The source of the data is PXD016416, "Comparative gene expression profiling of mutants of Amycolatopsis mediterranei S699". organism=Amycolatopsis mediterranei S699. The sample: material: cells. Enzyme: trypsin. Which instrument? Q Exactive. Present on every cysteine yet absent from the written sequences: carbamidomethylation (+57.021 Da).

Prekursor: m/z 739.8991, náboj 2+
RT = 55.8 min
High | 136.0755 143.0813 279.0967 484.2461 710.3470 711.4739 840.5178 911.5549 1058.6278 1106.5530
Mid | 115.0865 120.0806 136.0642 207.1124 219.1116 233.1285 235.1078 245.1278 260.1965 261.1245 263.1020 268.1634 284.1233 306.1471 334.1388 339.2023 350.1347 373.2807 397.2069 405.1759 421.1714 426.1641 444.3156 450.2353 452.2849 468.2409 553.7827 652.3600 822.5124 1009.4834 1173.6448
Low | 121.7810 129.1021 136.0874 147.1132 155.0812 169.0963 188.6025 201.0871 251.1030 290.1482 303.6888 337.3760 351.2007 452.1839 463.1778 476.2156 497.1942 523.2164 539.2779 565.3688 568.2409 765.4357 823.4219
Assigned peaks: 147.1132: y1 +K, 260.1965: y2 +I, 373.2807: y3 +I, 444.3156: y4 +A, 711.4739: y7 +PAV, 840.5178: y8 +E, 911.5549: y9 +A, 1058.6278: y10 +F, 1173.6448: y11 +D, 143.0813: b2 +AA, 306.1471: b3 +Y, 421.1714: b4 +D, 568.2409: b5 +F, 129.1021: y1-18, 822.5124: y8-18, 115.0865: a2, 169.0963: PA internal, 201.0871: AE internal, 207.1124: AY-28 internal, 219.1116: FA internal, 235.1078: AY internal, 251.1030: YD-28 internal, 263.1020: DF internal, 268.1634: PAV internal, 279.0967: YD internal, 334.1388: DFA internal, 339.2023: PAVA internal, 350.1347: AYD internal, 397.2069: EPAV internal, 426.1641: YDF internal, 452.2849: PAVAI internal, 565.3688: PAVAII internal, 120.0806: immonium F, 136.0755: immonium Y
First choice: AAYDFAEPAVAIIK (0.99)
Mass error: +1.3 ppm
Matched intensity: 72%
Bond coverage: 10 of 13
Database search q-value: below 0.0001
From protein: Bifunctional purine biosynthesis protein PurH (purH, A0A9R0NRI4)
Position in protein: 270-283
Residues the ladder does not order: P8-V10